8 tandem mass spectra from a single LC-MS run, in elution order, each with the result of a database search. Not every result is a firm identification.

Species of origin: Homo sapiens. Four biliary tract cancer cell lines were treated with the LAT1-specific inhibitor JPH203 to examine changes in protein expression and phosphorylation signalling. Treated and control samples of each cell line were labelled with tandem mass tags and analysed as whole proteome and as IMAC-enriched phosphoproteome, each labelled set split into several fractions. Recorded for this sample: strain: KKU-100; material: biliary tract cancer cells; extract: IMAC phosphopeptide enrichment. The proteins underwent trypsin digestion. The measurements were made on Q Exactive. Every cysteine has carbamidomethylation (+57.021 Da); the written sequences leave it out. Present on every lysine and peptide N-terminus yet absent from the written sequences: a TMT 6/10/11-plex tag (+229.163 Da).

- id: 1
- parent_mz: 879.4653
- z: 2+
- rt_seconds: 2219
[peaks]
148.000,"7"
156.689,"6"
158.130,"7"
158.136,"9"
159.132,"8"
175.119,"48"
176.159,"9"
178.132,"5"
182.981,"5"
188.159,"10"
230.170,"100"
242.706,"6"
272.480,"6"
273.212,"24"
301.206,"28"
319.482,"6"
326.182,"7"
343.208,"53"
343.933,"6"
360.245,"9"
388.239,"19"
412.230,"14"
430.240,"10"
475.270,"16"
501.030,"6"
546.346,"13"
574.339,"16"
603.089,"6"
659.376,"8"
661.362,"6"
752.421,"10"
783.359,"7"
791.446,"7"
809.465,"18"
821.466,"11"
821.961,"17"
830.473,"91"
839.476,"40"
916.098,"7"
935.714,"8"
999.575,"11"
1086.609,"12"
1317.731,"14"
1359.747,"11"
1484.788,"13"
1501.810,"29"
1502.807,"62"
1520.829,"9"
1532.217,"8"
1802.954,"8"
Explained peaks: {"175.119": "y1", "343.208": "y3", "301.206": "b1", "388.239": "b2", "475.270": "b3", "574.339": "b4", "661.362": "b5", "326.182": "y3-NH3", "412.230": "y4-H3PO4", "999.575": "y7-H3PO4", "1086.609": "y8-H3PO4", "1359.747": "y11-H3PO4", "1317.731": "b9-H3PO4", "659.376": "b9-H3PO4 2+", "273.212": "a1", "360.245": "a2", "546.346": "a4", "830.473": "p-H3PO4 2+", "230.170": "tag ion"}
Best match: ASSVSTKES[Phospho]PAR
Assignment confidence: strong
Not ruled out: ASSVST[Phospho]KESPAR (very weak)
Localization is not certain.
Bonds covered: 7 of 11
Protein's organism: Homo sapiens
Observed mass: 1756.916 Da

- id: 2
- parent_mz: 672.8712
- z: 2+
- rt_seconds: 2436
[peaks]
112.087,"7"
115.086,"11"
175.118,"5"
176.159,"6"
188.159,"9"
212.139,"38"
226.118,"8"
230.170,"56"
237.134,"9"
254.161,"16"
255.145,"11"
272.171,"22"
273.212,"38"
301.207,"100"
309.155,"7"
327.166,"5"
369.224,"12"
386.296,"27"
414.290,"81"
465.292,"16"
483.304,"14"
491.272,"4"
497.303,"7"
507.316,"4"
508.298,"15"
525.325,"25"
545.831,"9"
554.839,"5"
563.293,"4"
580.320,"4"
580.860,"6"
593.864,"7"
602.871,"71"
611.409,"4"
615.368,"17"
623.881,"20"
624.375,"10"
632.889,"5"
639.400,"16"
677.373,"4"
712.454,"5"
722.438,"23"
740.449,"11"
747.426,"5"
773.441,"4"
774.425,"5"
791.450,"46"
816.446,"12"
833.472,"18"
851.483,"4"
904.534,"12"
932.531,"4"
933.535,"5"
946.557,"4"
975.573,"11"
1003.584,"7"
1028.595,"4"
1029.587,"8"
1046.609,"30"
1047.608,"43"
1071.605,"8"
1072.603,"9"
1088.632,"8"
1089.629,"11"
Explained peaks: {"175.118": "y1", "272.171": "y2", "525.325": "y4", "301.207": "b1", "414.290": "b2", "639.400": "b4", "254.161": "y2-H2O", "255.145": "y2-NH3", "507.316": "y4-H2O", "508.298": "y4-NH3", "833.472": "y7-H3PO4", "946.557": "y8-H3PO4", "722.438": "b5-H3PO4", "273.212": "a1", "386.296": "a2", "611.409": "a4", "623.881": "p-H3PO4 2+", "112.087": "imm(R-NH3)", "230.170": "tag ion"}
Best match: ALPQT[Phospho]PRPR
Assignment confidence: very strong
Bonds covered: 6 of 8
Protein's organism: Homo sapiens
Observed mass: 1343.728 Da

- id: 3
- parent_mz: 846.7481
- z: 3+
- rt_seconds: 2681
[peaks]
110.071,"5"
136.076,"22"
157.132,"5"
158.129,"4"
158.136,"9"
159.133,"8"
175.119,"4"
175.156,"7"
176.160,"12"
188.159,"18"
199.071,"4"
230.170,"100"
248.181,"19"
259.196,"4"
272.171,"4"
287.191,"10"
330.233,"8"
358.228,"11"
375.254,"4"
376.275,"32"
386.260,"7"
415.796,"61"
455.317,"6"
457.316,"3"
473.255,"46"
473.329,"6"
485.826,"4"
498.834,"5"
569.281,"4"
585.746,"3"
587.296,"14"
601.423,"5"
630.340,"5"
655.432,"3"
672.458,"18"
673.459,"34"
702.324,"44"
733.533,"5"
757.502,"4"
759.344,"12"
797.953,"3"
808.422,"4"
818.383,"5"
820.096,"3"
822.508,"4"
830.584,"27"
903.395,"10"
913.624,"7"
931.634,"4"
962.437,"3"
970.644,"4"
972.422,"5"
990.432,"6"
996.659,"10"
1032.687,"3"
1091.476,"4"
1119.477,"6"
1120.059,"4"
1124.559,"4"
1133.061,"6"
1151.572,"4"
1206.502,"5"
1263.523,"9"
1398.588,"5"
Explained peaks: {"376.275": "y1", "733.533": "y2", "830.584": "y3", "415.796": "y3 2+", "287.191": "b1", "358.228": "b2", "473.255": "b3", "587.296": "b4", "702.324": "b5", "759.344": "b6", "903.395": "b8", "990.432": "b9", "1119.477": "b10", "1206.502": "b11", "1263.523": "b12", "913.624": "y4-H3PO4", "457.316": "y4-H3PO4 2+", "569.281": "b4-H2O", "972.422": "b9-H2O", "259.196": "a1", "330.233": "a2", "962.437": "a9", "1091.476": "a10", "455.317": "int. PK", "136.076": "imm(Y)", "230.170": "tag ion"}
Best match: GADNDGSGSESGYTT[Phospho]PKK
Assignment confidence: weak
Not ruled out: GADNDGSGSESGY[Phospho]TTPKK (very weak); GADNDGSGSESGYT[Phospho]TPKK (very weak); GADNDGSGSES[Phospho]GYTTPKK (very weak)
Localization is not certain.
Protein's organism: Homo sapiens
Observed mass: 2537.222 Da

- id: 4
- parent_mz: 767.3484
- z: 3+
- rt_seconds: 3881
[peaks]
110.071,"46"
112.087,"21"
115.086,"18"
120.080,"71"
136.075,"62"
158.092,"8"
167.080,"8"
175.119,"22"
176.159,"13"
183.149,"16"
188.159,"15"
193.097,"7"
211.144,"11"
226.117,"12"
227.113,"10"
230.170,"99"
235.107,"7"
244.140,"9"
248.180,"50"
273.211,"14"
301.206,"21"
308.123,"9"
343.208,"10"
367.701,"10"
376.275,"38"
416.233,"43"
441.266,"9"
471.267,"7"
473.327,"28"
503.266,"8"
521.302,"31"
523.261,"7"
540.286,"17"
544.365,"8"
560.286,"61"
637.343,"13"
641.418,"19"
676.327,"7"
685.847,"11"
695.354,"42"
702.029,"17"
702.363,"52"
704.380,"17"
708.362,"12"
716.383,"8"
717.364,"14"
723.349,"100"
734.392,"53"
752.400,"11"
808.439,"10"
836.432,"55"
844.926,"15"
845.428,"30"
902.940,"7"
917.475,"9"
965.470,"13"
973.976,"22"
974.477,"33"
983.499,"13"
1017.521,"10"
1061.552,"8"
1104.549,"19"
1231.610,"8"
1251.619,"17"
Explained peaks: {"175.119": "y1", "301.206": "b1", "416.233": "b2", "503.266": "b3", "560.286": "b4", "723.349": "b5", "836.432": "b6", "983.499": "b7", "685.847": "b11 2+", "158.092": "y1-NH3", "244.140": "y2-H3PO4", "343.208": "y3-H3PO4", "471.267": "y4-H3PO4", "273.211": "a1", "695.354": "a5", "808.439": "a6", "308.123": "int. SGY", "112.087": "imm(R-NH3)", "120.080": "imm(F)", "136.075": "imm(Y)", "230.170": "tag ion"}
Best match: ADSGYLFSGSRPPS[Phospho]QVS[Phospho]R
Assignment confidence: weak
Not ruled out: ADSGYLFSGS[Phospho]RPPSQVS[Phospho]R (very weak); ADSGYLFS[Phospho]GSRPPSQVS[Phospho]R (very weak)
Localization is not certain.
Protein's organism: Homo sapiens
Observed mass: 2299.023 Da

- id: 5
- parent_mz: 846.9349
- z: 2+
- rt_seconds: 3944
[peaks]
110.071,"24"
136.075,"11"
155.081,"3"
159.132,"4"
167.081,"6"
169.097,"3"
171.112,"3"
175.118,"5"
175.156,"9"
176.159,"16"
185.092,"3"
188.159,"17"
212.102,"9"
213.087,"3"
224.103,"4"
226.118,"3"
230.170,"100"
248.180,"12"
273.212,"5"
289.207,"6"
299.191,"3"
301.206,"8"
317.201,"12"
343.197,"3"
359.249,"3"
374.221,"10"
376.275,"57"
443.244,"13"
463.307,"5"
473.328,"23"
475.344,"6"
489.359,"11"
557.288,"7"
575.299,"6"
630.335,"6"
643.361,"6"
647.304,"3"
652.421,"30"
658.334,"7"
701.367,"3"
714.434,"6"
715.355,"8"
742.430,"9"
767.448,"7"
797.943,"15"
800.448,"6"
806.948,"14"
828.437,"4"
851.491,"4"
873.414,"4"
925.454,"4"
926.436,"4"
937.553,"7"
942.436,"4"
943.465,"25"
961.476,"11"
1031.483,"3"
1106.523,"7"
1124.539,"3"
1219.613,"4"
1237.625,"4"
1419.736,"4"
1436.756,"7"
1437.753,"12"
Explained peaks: {"376.275": "y1", "489.359": "y2", "652.421": "y3", "767.448": "y4", "937.553": "y6", "317.201": "b1", "374.221": "b2", "575.299": "b4", "359.249": "y1-NH3", "443.244": "b3-H2O", "557.288": "b4-H2O", "658.334": "b5-H3PO4", "715.355": "b6-H3PO4", "828.437": "b7-H3PO4", "943.465": "b8-H3PO4", "1106.523": "b9-H3PO4", "1219.613": "b10-H3PO4", "289.207": "a1", "797.943": "p-H3PO4 2+", "136.075": "imm(Y)", "230.170": "tag ion"}
Best match: SGSNT[Phospho]GLDYIK
Assignment confidence: weak
Not ruled out: SGS[Phospho]NTGLDYIK (weak)
Localization is not certain.
Protein's organism: Homo sapiens
Observed mass: 1691.855 Da

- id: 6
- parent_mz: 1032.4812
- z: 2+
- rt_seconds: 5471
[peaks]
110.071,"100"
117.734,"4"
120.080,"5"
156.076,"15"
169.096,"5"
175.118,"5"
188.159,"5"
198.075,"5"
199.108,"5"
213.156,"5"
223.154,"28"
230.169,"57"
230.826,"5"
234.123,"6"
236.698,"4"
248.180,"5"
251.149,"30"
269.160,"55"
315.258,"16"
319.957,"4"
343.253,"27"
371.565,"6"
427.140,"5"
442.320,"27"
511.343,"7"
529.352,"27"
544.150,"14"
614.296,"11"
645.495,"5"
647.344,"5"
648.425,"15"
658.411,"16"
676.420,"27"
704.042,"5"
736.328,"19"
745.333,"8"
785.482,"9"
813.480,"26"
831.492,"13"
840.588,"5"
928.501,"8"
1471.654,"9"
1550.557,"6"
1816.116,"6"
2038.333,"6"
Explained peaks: {"269.160": "y2", "343.253": "b1", "442.320": "b2", "529.352": "b3", "676.420": "b4", "813.480": "b5", "928.501": "b6", "251.149": "y2-H2O", "511.343": "b3-H2O", "658.411": "b4-H2O", "614.296": "b9-H3PO4 2+", "1471.654": "b11-H3PO4", "736.328": "b11-H3PO4 2+", "315.258": "a1", "648.425": "a4", "785.482": "a5", "110.071": "imm(H)", "120.080": "imm(F)", "230.169": "tag ion"}
Best match: LVSFHDDS[Phospho]DEDLLHI
Assignment confidence: very strong
Bonds covered: 7 of 14
Protein's organism: Homo sapiens
Observed mass: 2062.948 Da

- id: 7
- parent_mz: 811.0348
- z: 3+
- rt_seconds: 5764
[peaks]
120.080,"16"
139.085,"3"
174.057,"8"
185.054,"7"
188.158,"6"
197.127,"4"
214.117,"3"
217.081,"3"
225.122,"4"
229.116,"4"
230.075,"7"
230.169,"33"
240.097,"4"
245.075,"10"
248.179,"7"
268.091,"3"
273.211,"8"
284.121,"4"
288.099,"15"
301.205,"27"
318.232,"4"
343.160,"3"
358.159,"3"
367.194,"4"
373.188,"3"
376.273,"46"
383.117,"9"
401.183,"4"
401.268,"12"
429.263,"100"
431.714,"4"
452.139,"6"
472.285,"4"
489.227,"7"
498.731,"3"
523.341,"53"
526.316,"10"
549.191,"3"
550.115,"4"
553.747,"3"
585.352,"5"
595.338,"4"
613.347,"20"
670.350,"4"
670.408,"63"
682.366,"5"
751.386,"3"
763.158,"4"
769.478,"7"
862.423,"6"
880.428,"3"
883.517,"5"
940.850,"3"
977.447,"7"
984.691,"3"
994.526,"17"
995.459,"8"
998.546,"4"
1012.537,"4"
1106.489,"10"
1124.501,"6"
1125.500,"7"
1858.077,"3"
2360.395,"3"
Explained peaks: {"376.273": "y1", "523.341": "y2", "670.408": "y3", "769.478": "y4", "883.517": "y5", "998.546": "y6", "301.205": "b1", "429.263": "b2", "526.316": "b3", "613.347": "b4", "595.338": "b4-H2O", "682.366": "b5-H3PO4", "273.211": "a1", "401.268": "a2", "585.352": "a4", "214.117": "int. NV", "217.081": "int. ED-CO", "229.116": "int. LD", "230.075": "int. DN", "245.075": "int. ED", "343.160": "int. LDN", "358.159": "int. DEL", "763.158": "int. PSS[Phospho]S[Phospho]ED", "120.080": "imm(F)", "230.169": "tag ion"}
Best match: AQPSS[Phospho]S[Phospho]EDELDNVFFK
Assignment confidence: very strong
Bonds covered: 10 of 15
Protein's organism: Homo sapiens
Observed mass: 2430.083 Da

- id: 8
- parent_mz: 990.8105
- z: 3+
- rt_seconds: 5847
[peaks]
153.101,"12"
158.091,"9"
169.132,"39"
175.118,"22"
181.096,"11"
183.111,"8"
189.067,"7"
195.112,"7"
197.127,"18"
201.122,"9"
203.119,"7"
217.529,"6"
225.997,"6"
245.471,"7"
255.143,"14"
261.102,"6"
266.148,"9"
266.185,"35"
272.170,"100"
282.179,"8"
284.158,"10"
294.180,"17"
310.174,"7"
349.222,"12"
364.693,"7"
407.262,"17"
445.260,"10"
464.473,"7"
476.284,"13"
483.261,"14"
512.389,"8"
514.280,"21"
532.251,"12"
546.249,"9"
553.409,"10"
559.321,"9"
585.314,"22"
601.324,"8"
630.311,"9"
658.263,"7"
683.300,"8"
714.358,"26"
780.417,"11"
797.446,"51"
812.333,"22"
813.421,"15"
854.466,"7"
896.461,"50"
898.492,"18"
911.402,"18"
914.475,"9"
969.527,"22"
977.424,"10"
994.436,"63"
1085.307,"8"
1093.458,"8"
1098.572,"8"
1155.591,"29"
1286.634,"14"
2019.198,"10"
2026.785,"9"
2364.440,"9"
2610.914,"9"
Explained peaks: {"175.118": "y1", "272.170": "y2", "601.324": "y5", "797.446": "y7", "898.492": "y8", "969.527": "y9", "1098.572": "y10", "1155.591": "y11", "1286.634": "y12", "445.260": "b2", "812.333": "b5", "911.402": "b6", "158.091": "y1-NH3", "255.143": "y2-NH3", "780.417": "y7-NH3", "514.280": "b3-H3PO4", "585.314": "b4-H3PO4", "714.358": "b5-H3PO4", "813.421": "b6-H3PO4", "994.436": "b7-H3PO4", "169.132": "int. PV-CO", "183.111": "int. LS-H2O", "189.067": "int. MG", "195.112": "int. PP", "197.127": "int. PV", "201.122": "int. LS", "266.148": "int. PVS-H2O", "284.158": "int. PVS", "294.180": "int. PPV", "407.262": "int. PPVL"}
Best match: TNS[Phospho]AEVT[Phospho]PPVLSVMGEATPVSIEPR
Assignment confidence: strong
Not ruled out: TNS[Phospho]AEVTPPVLS[Phospho]VMGEATPVSIEPR (very weak)
Localization is not certain.
Bonds covered: 12 of 24
Protein's organism: Homo sapiens
Observed mass: 2969.410 Da